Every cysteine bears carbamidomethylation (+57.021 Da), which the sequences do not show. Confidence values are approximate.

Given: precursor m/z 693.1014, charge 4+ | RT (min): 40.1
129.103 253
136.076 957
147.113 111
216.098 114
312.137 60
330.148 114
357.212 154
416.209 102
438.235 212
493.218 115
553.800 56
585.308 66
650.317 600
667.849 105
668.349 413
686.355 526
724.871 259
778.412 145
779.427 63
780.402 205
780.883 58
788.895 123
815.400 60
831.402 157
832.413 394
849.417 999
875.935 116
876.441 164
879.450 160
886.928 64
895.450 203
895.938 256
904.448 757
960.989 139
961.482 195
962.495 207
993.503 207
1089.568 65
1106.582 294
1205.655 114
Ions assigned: 147.113 (y1); 438.235 (y3); 650.317 (y5); 778.412 (y6); 879.450 (y7); 993.503 (y8); 1106.582 (y9); 553.800 (y9^2+); 1205.655 (y10); 667.849 (y11^2+); 724.871 (y12^2+); 788.895 (y13^2+); 875.935 (y15^2+); 904.448 (y16^2+); 960.989 (y17^2+); 357.212 (b3); 585.308 (b5); 686.355 (b6); 849.417 (b7); 962.495 (b8); 832.413 (b15^2+); 129.103 (y1-H2O); 1089.568 (y9-NH3); 780.402 (y13-NH3^2+); 895.450 (y16-H2O^2+); 895.938 (y16-NH3^2+); 668.349 (b6-H2O); 831.402 (b7-H2O); 416.209 (b7-H2O^2+); 216.098 (internal SQ); 312.137 (internal PMT-H2O); 330.148 (internal PMT); 136.076 (immonium Y); 876.441 (y15^2+ M+1)
First choice: KVEPMTYLGSSQNEVLNTKPDYQK - 0.99
Chemical formula: C121H193N31O41S | Calculated monoisotopic mass: 2768.3691 Da | Precursor error: +2.7 ppm | Explained intensity: 94% | Bond coverage: 17 of 23 | Protein match: Kinetochore-associated protein DSN1 homolog (DSN1, Q9H410) | Organism: Homo sapiens | Precursor neutral mass: 2768.376 Da | Stretches of unproven order: K1-E3, P4-M5, P20-D21, Y22-Q23

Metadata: Sampled organism(s): Homo sapiens. Fragmentation mode: HCD.